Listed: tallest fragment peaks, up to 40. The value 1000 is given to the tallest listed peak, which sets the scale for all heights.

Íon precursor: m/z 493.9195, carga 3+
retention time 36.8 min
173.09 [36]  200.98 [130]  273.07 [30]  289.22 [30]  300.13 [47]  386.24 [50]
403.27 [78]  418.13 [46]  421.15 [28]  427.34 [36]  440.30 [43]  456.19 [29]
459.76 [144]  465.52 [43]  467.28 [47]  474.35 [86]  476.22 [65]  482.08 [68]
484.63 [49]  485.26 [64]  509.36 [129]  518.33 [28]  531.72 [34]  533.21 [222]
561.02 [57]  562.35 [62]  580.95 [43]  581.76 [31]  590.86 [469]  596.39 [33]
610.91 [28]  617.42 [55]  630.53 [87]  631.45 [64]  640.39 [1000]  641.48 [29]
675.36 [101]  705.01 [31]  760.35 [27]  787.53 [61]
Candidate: AEVYVLSK[Carbamidomethyl]DEGGR, 0.70
Precursor neutral mass: 1478.737 Da
Peak assignments: 289.22 is y3 | 418.13 is y4 | 533.21 is y5 | 403.27 is y7^2 | 459.76 is y8^2 | 509.36 is y9^2 | 590.86 is y10^2 | 640.39 is y11^2 | 705.01 is y12^2 | 200.98 is b2 | 300.13 is b3 | 562.35 is b5 | 675.36 is b6 | 474.35 is b8^2 | 531.72 is b9^2 | 596.39 is b10^2 | 173.09 is a2

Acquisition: The biological material was derived from Staphylococcus aureus subsp. aureus str. Newman. Conditions of this sample: strain: Newman; material: cells; medium: chemically defined medium without methionine; treatment: methionine addition after methionine deprivation; dose: 10 mM methionine; time: 240 min after methionine addition; method: Orbitrap Elite, label-free. Digestion: trypsin. Fragmentation | CID. Fragment tolerance: 0.5 m/z.